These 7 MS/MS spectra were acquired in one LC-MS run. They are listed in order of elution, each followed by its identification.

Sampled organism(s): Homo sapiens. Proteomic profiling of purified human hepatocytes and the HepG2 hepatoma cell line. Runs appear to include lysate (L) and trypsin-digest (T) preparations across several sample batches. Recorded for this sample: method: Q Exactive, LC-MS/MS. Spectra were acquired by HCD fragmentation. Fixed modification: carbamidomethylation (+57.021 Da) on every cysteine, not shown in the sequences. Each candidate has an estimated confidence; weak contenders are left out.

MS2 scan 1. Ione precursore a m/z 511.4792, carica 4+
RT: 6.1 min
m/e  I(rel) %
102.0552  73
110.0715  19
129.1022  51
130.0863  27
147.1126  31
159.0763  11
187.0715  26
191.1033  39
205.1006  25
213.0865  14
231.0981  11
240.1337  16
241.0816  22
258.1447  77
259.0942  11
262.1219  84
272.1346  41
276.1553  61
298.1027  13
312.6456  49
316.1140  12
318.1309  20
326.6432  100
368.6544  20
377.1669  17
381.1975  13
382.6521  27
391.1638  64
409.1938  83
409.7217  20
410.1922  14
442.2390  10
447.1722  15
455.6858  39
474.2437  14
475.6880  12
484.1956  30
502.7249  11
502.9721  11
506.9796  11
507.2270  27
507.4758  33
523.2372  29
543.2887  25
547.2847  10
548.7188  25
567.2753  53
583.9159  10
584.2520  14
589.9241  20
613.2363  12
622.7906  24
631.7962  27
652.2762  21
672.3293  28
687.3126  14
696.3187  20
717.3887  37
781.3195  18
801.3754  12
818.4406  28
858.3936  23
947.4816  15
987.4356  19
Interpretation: RDHNEEEGEETGLRDEK - almost certain
Backbone bonds with an ion: 13 of 16
Assignments:
ion	m/z
y1	147.1126
y2	276.1553
y4	547.2847
y6	717.3887
y7	818.4406
y7++	409.7217
y8	947.4816
y8++	474.2437
y10++	567.2753
y11++	631.7962
y12++	696.3187
b2	272.1346
b3	409.1938
b3++	205.1006
b4	523.2372
b4++	262.1219
b5	652.2762
b5++	326.6432
b6	781.3195
b6++	391.1638
b7++	455.6858
b8++	484.1956
b9++	548.7188
b10++	613.2363
b15+++	589.9241
y1-H2O	129.1022
y1-NH3	130.0863
y2-H2O	258.1447
y11-H2O++	622.7906
y12-H2O++	687.3126
b5-NH3++	318.1309
b6-NH3++	382.6521
b7-NH3++	447.1722
b8-NH3++	475.6880
a3	381.1975
p-H2O++++	506.9796
p-NH3++++	507.2270
int TG	159.0763
int EG	187.0715
int ET-H2O	213.0865
int ET	231.0981
int EE-H2O	241.0816
int EE	259.0942
int EEG-H2O	298.1027
int EEG	316.1140
int GLRD	442.2390
E immonium	102.0552
H immonium	110.0715
p-NH3++++ 13C	507.4758

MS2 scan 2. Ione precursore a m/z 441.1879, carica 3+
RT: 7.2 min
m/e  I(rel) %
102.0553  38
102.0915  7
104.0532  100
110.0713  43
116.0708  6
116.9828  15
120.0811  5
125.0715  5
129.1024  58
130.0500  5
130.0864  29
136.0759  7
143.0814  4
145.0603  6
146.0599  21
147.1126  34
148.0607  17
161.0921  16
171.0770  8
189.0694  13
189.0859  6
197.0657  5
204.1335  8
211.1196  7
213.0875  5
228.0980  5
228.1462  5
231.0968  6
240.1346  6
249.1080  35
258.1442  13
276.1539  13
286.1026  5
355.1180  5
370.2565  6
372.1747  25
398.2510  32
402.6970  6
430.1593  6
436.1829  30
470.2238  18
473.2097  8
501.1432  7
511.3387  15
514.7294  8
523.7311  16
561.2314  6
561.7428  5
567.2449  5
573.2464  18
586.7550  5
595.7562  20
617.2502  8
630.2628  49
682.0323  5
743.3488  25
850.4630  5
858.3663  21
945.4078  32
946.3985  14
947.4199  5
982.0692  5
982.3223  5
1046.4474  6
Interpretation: MGSTSDLGHCEK - almost certain
Backbone bonds with an ion: 11 of 11
Assignments:
ion	m/z
y1	147.1126
y2	276.1539
y3	436.1829
y4	573.2464
y5	630.2628
y6	743.3488
y6++	372.1747
y7	858.3663
y8	945.4078
y8++	473.2097
y9	1046.4474
y9++	523.7311
y10++	567.2449
y11++	595.7562
b2	189.0694
y1-H2O	129.1024
y1-NH3	130.0864
y2-H2O	258.1442
y9-H2O++	514.7294
y11-H2O++	586.7550
int GS	145.0603
int ST-CO	161.0921
int ST-H2O	171.0770
int ST	189.0859
int GHC	355.1180
E immonium	102.0553
M immonium	104.0532
H immonium	110.0713

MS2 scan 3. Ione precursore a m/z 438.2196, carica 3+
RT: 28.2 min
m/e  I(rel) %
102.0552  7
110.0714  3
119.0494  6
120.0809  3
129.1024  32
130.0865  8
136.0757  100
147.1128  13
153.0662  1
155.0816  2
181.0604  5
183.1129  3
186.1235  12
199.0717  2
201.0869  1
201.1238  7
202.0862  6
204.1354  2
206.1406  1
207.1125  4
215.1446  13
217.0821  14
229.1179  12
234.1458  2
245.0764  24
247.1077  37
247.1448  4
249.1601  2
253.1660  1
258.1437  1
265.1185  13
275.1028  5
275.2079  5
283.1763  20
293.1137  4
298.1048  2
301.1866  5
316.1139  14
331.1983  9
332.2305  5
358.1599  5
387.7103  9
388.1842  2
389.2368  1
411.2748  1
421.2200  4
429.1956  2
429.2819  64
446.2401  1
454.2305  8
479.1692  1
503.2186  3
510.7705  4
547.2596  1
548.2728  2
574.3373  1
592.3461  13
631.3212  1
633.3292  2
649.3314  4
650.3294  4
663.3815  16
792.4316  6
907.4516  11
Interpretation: EYLDEAYPGKK - almost certain
Backbone bonds with an ion: 9 of 10
Assignments:
ion	m/z
y1	147.1128
y2	275.2079
y3	332.2305
y4	429.2819
y4++	215.1446
y5	592.3461
y6	663.3815
y7	792.4316
y8	907.4516
y8++	454.2305
y9++	510.7705
b2	293.1137
y1-H2O	129.1024
y1-NH3	130.0865
y4-H2O	411.2748
y7-H2O++	387.7103
b2-H2O	275.1028
b3-H2O	388.1842
b4-H2O	503.2186
a1	102.0552
a2	265.1185
int PG	155.0816
int GK	186.1235
int EA	201.0869
int LD-CO	201.1238
int DE-CO	217.0821
int LD	229.1179
int DE	245.0764
int PGK	283.1763
int DEA-H2O	298.1048
int DEA	316.1139
int LDE	358.1599
int LDEA	429.1956
int YPGK	446.2401
Y immonium	136.0757

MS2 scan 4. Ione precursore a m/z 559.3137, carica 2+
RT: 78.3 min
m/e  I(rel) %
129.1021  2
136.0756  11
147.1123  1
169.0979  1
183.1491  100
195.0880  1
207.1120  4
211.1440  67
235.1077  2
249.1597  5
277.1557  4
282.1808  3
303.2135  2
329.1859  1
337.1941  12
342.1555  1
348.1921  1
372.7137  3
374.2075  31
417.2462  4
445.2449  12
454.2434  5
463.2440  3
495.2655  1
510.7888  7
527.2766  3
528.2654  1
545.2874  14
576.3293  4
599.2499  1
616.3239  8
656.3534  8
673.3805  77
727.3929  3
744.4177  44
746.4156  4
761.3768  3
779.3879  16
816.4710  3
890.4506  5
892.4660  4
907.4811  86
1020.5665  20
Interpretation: PLYAPLCRK - almost certain
Backbone bonds with an ion: 8 of 8
Assignments:
ion	m/z
y1	147.1123
y2	303.2135
y3	463.2440
y4	576.3293
y5	673.3805
y5++	337.1941
y6	744.4177
y6++	372.7137
y7	907.4811
y7++	454.2434
y8	1020.5665
y8++	510.7888
b2	211.1440
b3	374.2075
b4	445.2449
y1-H2O	129.1021
y5-NH3	656.3534
y6-NH3	727.3929
y7-NH3	890.4506
a2	183.1491
a4	417.2462
int AP	169.0979
int YA-CO	207.1120
int YA	235.1077
int LY-CO	249.1597
int LY	277.1557
int APL	282.1808
int LYA	348.1921
int PLCR	527.2766
Y immonium	136.0756

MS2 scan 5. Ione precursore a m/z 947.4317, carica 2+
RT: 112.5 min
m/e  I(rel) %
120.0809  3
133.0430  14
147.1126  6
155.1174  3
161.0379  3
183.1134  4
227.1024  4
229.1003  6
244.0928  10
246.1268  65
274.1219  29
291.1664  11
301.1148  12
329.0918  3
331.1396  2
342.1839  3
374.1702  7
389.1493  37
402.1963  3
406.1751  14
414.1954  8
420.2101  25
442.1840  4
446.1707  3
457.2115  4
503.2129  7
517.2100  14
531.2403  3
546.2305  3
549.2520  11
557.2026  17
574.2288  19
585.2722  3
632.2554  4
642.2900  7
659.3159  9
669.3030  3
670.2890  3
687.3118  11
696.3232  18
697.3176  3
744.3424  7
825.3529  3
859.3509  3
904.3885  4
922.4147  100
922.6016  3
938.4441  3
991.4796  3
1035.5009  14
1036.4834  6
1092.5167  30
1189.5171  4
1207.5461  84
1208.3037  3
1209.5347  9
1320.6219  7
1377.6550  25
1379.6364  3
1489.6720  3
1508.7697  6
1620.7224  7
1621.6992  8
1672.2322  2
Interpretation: CLDQGIN(deam)GLPEFEEGSK - almost certain
Backbone bonds with an ion: 13 of 16
Assignments:
ion	m/z
y1	147.1126
y3	291.1664
y4	420.2101
y5	549.2520
y6	696.3232
y8	922.4147
y9	1035.5009
y10	1092.5167
y11	1207.5461
y12	1320.6219
y13	1377.6550
y15	1620.7224
b2	274.1219
b3	389.1493
b4	517.2100
b5	574.2288
b6	687.3118
y4-H2O	402.1963
y5-H2O	531.2403
b5-NH3	557.2026
b6-H2O	669.3030
b6-NH3	670.2890
a1	133.0430
a2	246.1268
a5	546.2305
a6	659.3159
int PE	227.1024
int DQ	244.0928
int DQG	301.1148
int PEF	374.1702
int LDQG	414.1954
int PEFE	503.2129
int PEFEE	632.2554
F immonium	120.0809

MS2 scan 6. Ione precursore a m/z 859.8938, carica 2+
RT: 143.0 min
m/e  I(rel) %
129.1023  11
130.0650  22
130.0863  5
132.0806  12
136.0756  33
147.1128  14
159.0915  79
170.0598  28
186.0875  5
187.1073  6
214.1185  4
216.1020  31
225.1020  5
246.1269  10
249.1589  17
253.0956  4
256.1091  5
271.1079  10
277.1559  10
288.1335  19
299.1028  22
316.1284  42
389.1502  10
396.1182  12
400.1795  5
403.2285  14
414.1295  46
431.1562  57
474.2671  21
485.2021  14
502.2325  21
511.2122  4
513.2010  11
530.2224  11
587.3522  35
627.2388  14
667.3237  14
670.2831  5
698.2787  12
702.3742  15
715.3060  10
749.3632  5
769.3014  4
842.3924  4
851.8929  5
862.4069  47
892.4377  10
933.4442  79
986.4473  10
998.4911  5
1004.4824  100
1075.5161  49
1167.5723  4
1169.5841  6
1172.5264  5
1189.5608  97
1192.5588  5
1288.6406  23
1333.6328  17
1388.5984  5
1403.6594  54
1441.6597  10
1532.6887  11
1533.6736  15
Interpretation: WEDVNAAACDLAREV - almost certain
Backbone bonds with an ion: 12 of 14
Assignments:
ion	m/z
y3	403.2285
y4	474.2671
y5	587.3522
y6	702.3742
y7	862.4069
y8	933.4442
y9	1004.4824
y10	1075.5161
y11	1189.5608
y12	1288.6406
y13	1403.6594
y14	1532.6887
b2	316.1284
b3	431.1562
b4	530.2224
b6	715.3060
y11-NH3	1172.5264
b5-NH3	627.2388
b6-NH3	698.2787
a2	288.1335
a4	502.2325
int NA	186.0875
int VN	214.1185
int CDL	389.1502
int DVNA	400.1795
W immonium	159.0915

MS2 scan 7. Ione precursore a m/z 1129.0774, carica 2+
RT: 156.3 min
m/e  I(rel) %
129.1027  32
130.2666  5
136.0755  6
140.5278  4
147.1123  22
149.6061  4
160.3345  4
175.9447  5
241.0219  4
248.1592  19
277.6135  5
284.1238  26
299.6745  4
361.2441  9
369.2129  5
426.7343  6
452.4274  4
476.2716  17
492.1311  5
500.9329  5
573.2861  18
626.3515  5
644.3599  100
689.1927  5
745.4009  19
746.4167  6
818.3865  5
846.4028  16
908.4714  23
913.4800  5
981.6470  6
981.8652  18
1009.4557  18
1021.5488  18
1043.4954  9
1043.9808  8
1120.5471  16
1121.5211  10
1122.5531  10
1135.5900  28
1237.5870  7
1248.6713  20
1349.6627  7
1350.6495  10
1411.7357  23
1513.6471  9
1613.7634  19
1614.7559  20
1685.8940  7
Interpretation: KLSEDCLYLNIYTPADLTK - almost certain
Backbone bonds with an ion: 12 of 18
Assignments:
ion	m/z
y1	147.1123
y2	248.1592
y3	361.2441
y4	476.2716
y6	644.3599
y7	745.4009
y8	908.4714
y9	1021.5488
y10	1135.5900
y11	1248.6713
y12	1411.7357
b5	573.2861
b7	846.4028
b8	1009.4557
b9	1122.5531
b11	1349.6627
b13	1613.7634
y1-H2O	129.1027
y6-H2O	626.3515
p-NH3++	1120.5471
int PAD	284.1238
Y immonium	136.0755
b13 13C	1614.7559